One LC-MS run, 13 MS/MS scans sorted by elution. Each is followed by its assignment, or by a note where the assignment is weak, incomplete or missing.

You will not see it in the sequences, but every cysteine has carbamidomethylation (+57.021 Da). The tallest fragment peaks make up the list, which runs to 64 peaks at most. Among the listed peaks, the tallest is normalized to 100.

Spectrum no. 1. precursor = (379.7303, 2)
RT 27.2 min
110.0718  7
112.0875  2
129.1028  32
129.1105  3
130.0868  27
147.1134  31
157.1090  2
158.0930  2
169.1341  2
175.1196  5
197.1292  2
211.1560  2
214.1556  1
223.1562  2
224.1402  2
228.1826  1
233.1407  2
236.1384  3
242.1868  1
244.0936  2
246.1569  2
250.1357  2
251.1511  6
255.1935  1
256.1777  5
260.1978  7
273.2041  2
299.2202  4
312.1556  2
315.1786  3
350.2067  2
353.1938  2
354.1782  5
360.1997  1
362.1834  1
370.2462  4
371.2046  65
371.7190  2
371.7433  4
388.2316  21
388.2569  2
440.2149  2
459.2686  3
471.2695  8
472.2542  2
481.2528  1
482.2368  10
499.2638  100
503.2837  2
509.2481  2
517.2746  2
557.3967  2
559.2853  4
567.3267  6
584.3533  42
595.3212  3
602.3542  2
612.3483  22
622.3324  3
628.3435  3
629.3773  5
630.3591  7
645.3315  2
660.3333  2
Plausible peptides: no confident match

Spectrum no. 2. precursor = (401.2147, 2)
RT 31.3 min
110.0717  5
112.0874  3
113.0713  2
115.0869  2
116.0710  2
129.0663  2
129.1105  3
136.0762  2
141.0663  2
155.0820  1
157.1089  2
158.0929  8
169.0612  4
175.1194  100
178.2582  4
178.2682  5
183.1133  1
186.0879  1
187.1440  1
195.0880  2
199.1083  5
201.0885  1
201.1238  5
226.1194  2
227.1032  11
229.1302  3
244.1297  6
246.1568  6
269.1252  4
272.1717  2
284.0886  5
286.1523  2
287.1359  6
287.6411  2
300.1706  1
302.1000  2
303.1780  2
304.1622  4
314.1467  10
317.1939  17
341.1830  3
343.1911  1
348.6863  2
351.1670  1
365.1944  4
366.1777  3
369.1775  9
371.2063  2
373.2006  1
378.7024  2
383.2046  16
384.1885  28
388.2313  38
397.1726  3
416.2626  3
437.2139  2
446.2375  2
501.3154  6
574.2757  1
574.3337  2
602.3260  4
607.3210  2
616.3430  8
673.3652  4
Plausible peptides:
- QANEIAR	55%
- LGANEAAR	5%
Another sequence also explains some of the peaks.
Peaks accounted for, taking the likeliest candidate:
  112.0874 immonium R-NH3
  157.1089 y1-H2O
  158.0929 y1-NH3
  175.1194 y1
  229.1302 y2-NH3
  246.1568 y2
  286.1523 a3
  314.1467 b3
  602.3260 y5
  673.3652 y6

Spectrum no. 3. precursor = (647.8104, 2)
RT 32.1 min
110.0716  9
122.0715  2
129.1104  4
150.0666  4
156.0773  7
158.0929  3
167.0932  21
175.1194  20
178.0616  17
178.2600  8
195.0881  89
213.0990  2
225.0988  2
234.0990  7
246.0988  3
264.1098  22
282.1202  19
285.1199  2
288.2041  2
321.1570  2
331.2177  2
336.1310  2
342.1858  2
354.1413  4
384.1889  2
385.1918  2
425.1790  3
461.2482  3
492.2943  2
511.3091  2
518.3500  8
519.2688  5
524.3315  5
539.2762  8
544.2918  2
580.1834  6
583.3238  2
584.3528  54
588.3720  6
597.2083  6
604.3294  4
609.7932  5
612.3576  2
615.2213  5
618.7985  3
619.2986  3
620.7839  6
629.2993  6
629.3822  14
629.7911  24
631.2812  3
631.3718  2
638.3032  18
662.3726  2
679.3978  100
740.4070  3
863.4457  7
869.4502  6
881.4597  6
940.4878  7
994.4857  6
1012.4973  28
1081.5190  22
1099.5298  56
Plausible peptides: not identified

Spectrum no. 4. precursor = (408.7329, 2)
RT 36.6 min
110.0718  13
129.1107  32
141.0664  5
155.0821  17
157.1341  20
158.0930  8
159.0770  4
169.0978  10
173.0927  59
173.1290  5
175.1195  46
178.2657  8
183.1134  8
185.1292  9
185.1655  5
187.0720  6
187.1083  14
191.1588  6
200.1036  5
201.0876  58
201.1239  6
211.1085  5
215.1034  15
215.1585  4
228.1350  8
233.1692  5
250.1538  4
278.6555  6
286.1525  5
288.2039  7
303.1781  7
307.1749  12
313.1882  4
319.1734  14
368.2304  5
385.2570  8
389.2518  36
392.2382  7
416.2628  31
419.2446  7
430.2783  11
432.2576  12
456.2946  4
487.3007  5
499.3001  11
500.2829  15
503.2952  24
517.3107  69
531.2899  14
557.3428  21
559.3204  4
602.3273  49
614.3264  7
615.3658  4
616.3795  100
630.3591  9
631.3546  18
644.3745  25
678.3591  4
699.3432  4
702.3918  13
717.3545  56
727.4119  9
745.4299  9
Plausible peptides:
- AEVQTLR	98%
Modified residues: none
Peaks accounted for:
  158.0930 y1-NH3
  173.0927 a2
  175.1195 y1
  201.0876 b2
  228.1350 int VQ
  250.1538 y4-H2O++
  288.2039 y2
  389.2518 y3
  499.3001 y4-H2O
  500.2829 y4-NH3
  517.3107 y4
  616.3795 y5
  727.4119 y6-H2O
Likely interfering peptide: LAQAISGR [z=2] - b2 185.1292, b3 313.1882, y3 319.1734, y4 432.2576, y5 503.2952, y6 631.3546, y7 702.3918

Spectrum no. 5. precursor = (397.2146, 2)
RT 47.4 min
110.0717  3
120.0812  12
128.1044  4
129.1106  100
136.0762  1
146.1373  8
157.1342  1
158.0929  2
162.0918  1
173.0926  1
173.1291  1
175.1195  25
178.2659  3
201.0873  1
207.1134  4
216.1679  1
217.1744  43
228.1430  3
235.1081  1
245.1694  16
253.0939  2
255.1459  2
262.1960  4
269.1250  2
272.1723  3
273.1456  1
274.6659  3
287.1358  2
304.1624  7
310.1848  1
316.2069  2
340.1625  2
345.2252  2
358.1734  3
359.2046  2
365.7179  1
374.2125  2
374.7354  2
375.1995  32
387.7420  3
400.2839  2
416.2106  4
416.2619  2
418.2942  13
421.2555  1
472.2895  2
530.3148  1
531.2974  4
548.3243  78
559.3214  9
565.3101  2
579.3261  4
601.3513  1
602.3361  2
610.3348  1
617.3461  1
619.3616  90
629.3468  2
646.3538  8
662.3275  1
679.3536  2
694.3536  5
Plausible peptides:
- FSSLSPR	90%
Modified residues: none
Peaks accounted for:
  120.0812 immonium F
  158.0929 y1-NH3
  175.1195 y1
  207.1134 a2
  235.1081 b2
  255.1459 y2-NH3
  272.1723 y2
  359.2046 y3
  472.2895 y4
  559.3214 y5
  646.3538 y6

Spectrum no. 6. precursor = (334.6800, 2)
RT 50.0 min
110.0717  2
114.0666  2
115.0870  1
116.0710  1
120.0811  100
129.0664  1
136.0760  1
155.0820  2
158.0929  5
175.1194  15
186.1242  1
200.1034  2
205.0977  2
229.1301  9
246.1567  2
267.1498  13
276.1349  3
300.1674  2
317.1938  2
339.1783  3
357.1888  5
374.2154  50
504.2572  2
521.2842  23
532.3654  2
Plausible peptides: no peptide assigned

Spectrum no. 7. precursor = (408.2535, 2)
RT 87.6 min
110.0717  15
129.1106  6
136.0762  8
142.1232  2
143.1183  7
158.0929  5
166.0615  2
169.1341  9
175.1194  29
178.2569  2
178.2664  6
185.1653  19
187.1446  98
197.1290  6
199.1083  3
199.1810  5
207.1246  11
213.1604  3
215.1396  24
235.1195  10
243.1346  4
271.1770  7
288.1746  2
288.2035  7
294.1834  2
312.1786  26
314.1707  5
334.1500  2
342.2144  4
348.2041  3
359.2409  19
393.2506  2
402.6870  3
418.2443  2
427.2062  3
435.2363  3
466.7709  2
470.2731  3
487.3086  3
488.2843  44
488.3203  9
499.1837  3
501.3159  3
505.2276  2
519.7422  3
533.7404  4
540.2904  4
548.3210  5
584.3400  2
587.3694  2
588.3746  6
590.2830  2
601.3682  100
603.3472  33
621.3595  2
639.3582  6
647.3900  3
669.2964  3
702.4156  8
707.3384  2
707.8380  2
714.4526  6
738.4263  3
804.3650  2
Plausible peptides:
- TLIEALR	95%
Modified residues: none
Peaks accounted for:
  158.0929 y1-NH3
  175.1194 y1
  187.1446 a2
  197.1290 b2-H2O
  215.1396 b2
  243.1346 int IE
  271.1770 y2-NH3
  288.2035 y2
  314.1707 int IEA
  342.2144 y3-NH3
  359.2409 y3
  470.2731 y4-H2O
  488.2843 y4
  584.3400 y5-NH3
  601.3682 y5
  714.4526 y6

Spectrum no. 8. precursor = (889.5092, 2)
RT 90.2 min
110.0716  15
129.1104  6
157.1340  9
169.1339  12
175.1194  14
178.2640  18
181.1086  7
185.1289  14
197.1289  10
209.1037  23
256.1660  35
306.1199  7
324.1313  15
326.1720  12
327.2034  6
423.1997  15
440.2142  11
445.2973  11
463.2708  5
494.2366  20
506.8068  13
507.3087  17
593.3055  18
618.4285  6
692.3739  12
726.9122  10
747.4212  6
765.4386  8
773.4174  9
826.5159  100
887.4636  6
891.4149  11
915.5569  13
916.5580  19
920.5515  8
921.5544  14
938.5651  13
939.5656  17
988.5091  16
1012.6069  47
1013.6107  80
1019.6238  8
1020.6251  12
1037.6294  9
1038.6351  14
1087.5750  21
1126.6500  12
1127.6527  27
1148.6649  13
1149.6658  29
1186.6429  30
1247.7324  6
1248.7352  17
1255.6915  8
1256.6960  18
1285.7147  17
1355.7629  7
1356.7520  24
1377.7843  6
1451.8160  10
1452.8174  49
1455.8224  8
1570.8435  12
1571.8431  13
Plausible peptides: unknown

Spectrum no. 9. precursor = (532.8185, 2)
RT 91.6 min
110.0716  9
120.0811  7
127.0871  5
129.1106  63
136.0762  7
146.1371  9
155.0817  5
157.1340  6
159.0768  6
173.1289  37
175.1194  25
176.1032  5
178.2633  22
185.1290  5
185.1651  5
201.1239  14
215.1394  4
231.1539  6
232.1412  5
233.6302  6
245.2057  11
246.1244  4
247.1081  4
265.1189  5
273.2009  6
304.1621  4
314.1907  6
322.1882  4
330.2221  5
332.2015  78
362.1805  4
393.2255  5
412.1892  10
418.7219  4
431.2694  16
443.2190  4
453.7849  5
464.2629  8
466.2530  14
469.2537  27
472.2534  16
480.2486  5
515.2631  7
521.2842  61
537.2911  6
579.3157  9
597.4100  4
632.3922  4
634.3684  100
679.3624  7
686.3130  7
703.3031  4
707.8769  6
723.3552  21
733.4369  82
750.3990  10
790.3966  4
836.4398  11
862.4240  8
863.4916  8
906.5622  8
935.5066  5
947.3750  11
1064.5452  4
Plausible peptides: no confident match
A peptide near this m/z would explain some peaks: LAPGPVEVIGEAPHGR [z=3] - y1 175.1194, b2 185.1290, y2 232.1412, y4 466.2530, y5 537.2911, y7 723.3552, y8 836.4398, y9 935.5066, y10 1064.5452

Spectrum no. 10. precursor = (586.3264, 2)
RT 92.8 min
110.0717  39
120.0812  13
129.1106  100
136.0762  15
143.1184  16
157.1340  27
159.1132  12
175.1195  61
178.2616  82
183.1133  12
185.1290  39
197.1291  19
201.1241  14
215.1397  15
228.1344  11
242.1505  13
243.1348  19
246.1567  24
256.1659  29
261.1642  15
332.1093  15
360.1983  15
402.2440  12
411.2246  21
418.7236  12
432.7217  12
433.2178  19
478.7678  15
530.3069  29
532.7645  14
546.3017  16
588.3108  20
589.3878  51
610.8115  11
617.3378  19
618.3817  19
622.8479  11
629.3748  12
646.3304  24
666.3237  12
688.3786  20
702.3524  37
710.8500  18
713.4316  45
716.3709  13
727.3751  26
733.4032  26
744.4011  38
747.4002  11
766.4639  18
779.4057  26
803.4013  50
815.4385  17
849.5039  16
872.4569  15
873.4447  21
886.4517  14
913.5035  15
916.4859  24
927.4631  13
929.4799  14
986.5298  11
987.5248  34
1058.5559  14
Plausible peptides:
- VSLGVQALNDR	85%
Modified residues: none
Peaks accounted for:
  159.1132 a2
  175.1195 y1
  588.3108 y5
  716.3709 y6
  815.4385 y7
  872.4569 y8

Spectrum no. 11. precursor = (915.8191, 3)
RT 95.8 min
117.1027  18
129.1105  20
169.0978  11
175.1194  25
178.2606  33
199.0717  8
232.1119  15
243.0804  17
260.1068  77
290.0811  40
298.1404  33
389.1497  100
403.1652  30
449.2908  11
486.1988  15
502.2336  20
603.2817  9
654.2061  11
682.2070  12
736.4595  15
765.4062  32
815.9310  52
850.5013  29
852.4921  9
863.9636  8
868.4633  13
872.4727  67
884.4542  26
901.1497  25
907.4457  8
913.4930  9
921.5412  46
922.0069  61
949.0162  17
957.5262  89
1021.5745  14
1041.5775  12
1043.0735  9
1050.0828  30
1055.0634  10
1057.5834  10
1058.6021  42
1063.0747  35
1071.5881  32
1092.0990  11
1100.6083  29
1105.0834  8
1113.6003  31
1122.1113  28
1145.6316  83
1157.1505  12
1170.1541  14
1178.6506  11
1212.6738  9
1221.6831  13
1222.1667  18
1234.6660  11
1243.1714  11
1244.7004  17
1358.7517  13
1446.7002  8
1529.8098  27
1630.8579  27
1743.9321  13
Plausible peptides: no reliable match

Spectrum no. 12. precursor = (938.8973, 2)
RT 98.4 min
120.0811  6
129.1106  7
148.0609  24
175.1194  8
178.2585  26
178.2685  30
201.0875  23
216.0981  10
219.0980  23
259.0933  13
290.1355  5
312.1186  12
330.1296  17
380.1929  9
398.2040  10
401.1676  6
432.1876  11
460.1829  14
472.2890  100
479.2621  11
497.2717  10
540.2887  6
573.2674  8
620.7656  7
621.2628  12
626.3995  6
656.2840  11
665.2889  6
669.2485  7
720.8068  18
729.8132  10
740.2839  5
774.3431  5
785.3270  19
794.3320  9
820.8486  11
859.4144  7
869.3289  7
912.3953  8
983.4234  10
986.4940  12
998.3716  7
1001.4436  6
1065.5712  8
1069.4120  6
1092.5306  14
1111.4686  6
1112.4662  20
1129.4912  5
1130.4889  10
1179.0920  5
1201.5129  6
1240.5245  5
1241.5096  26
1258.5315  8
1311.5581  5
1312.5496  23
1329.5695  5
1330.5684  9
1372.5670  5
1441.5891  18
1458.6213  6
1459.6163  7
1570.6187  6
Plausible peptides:
- QSGGFLSDHAEEAEEAAE	99%
Modified residues: none
Peaks accounted for:
  120.0811 immonium F
  148.0609 y1
  201.0875 y2-H2O
  216.0981 b2
  219.0980 y2
  259.0933 int EE
  290.1355 y3
  312.1186 int AEE-H2O
  330.1296 int AEE
  401.1676 y4-H2O
  460.1829 b5-NH3
  573.2674 b6-NH3
  620.7656 b12-H2O++
  621.2628 b12-NH3++
  656.2840 b13-H2O++
  665.2889 b13++
  720.8068 b14-H2O++
  729.8132 b14++
  785.3270 b15-H2O++
  794.3320 b15++
  820.8486 b16-H2O++
  912.3953 b9-NH3
  983.4234 b10-NH3
  1112.4662 b11-NH3
  1129.4912 b11
  1240.5245 b12-H2O
  1241.5096 b12-NH3
  1258.5315 b12
  1311.5581 b13-H2O
  1312.5496 b13-NH3
  1329.5695 b13
  1441.5891 b14-NH3
  1458.6213 b14
  1459.6163 b14 iso1
  1570.6187 b15-NH3

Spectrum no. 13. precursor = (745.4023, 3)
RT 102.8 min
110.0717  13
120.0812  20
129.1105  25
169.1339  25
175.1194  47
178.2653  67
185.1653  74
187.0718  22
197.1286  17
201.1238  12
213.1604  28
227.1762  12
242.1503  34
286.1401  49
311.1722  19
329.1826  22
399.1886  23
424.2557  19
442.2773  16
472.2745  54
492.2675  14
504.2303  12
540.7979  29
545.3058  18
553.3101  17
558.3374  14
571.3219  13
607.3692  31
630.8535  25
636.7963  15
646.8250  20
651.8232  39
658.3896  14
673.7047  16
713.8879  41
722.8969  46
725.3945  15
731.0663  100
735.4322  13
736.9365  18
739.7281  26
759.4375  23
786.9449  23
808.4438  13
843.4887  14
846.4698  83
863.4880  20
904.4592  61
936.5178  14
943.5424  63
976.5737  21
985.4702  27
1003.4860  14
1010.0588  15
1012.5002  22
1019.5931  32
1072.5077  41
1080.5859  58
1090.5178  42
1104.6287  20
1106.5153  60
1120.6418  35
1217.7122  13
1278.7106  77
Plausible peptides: unidentified
A peptide near this m/z would explain some peaks: VITCEDTAELQLQQPHVVR [z=3] - y1 175.1194, b2 213.1604, y5 607.3692, y7 863.4880, y8 976.5737, y9 1104.6287, y10 1217.7122

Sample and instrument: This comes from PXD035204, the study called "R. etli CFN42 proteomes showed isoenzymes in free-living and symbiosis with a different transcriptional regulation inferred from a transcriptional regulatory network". Species sampled: Rhizobium etli CFN 42. Experimental condition: strain: CFN42; material: free-living cells; setting: free-living culture; time: 6 h growth; medium: minimal medium with ammonium chloride and succinate. Protease: trypsin. Instrument = LTQ; fragmentation = HCD.